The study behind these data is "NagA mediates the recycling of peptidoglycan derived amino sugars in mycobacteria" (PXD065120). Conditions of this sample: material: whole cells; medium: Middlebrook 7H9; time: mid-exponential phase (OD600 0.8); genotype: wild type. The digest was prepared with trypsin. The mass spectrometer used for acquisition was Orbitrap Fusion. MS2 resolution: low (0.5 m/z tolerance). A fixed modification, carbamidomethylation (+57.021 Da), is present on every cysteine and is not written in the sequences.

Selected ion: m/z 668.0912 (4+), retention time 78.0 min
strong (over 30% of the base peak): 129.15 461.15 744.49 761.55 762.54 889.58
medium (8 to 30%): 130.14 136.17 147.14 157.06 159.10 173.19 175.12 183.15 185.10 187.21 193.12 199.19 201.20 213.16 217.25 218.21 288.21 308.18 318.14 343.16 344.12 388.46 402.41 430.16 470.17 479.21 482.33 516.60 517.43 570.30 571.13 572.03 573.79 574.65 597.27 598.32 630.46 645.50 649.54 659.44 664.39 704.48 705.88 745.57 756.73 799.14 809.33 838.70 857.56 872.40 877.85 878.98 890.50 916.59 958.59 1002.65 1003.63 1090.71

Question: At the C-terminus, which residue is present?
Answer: Arginine, written R.

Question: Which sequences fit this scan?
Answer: GVTEHAAHIDDLISAHLQGWTLER (confidence 99%)

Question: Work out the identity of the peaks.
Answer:
- 129.15: a2+
- 157.06: b2+ or y1-H2O+
- 159.10: imm W
- 175.12: y1+
- 402.41: b8++
- 516.60: b10++
- 630.46: b12++
- 704.48: y5+
- 705.88: y12++
- 744.49: y6-NH3+
- 745.57: y6-NH3+ iso1
- 761.55: y6+
- 877.85: y15++
- 889.58: y7+
- 890.50: y7+ iso1
- 916.59: b9+
- 1002.65: y8+ or y17++

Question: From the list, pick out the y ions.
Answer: y1, y5, y6, y7, y12 and y15.

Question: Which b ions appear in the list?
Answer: b8, b9, b10 and b12.